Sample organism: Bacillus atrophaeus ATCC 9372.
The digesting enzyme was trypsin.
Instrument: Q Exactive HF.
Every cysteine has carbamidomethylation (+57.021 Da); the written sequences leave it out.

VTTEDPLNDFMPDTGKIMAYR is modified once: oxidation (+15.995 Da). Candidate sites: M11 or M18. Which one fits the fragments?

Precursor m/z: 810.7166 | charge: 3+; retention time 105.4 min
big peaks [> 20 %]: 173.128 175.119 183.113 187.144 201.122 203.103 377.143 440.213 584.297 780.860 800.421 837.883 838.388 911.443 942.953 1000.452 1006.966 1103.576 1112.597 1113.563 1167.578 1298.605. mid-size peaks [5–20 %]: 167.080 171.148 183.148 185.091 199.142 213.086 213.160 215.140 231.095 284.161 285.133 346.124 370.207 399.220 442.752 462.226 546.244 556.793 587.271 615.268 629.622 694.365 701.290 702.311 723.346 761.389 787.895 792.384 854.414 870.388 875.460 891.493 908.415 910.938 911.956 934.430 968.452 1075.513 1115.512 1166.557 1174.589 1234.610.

Looking at y6++ at 399.220, y10++ at 584.297 and y10 at 1167.578, the match is with M18, not with M11. It sits on M18: VTTEDPLNDFMPDTGKIM[Oxidation]AYR.

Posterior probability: 0.99
Annotation: 173.128: a2 | 175.119: y1 | 183.113: b2-H2O | 201.122: b2 | 284.161: b3-H2O | 346.124: int. TED | 377.143: int. NDF | 399.220: y6++ | 440.213: int. DPLN | 546.244: b5 | 584.297: y10++ | 723.346: y12++ | 780.860: y13++ | 837.883: y14++ | 838.388: y14++ iso1 | 934.430: y16-NH3++ | 942.953: y16++ | 1000.452: y17++ | 1103.576: y10-CH4SO | 1115.512: y19++ | 1167.578: y10 | 1298.605: y11